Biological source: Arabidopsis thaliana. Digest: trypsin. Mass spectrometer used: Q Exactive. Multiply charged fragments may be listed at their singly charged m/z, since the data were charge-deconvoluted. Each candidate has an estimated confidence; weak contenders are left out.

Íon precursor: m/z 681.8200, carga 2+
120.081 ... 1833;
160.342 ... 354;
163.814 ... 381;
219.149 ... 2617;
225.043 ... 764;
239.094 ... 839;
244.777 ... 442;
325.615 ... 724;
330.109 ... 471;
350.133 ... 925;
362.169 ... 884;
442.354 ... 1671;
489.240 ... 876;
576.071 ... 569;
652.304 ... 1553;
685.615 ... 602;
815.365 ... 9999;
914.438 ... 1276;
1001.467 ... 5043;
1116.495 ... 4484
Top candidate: VFDSVYYENAR
Probability: 99%
Modified residues: none | Theoretical neutral mass: 1361.6252 Da | Intensity explained: 81% | Bond coverage: 6 of 10 | Residues whose order the peaks leave open: V1-F2, E8-R11
What each peak is:
815.365: y6
1001.467: y8
1116.495: y9
219.149: a2
120.081: imm(F)
652.304: y5
914.438: y7
350.133: FDS internal
362.169: b3
489.240: y4